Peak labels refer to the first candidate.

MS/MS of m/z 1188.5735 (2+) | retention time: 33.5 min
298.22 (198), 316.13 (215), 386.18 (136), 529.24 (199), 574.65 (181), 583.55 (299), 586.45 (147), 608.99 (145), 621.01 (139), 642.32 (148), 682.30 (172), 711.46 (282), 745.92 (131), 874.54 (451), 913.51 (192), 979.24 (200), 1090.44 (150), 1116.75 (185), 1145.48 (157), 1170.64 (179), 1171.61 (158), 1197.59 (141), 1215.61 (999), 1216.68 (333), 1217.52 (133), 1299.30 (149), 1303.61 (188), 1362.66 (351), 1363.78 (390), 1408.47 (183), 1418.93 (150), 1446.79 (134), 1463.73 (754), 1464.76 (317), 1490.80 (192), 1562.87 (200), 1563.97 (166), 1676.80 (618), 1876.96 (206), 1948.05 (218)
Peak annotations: b7-H2O (682.30); y6 (711.46); y7 (874.54); b9 (913.51); y10-H2O (1197.59); y10 (1215.61); y10 13C (1216.68); y11 (1362.66); y12-NH3 (1446.79); y12 (1463.73); y12 13C (1464.76); y13 (1562.87); y13 13C (1563.97); y14 (1676.80); y16 (1876.96); y17 (1948.05)
Top hit: IGEEATVNVTFPDEYHAENLK (confidence 99%)
PTMs: none
Elemental formula: C105H158N26O37
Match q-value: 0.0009
Order not shown by the fragments: I1-E4, T6-V7, P12-E14, H16-K21

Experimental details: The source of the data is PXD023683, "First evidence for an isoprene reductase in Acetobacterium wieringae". The sample: organism: enrichment culture (Acetobacterium wieringae and Comamonas sp.); material: cells; medium: H2/bicarbonate minimal medium; treatment: isoprene; time: 10 days. The peptides result from digestion with trypsin. Instrument used: Orbitrap Fusion Lumos. Fragmentation used: HCD. Fragment tolerance: 0.5 m/z.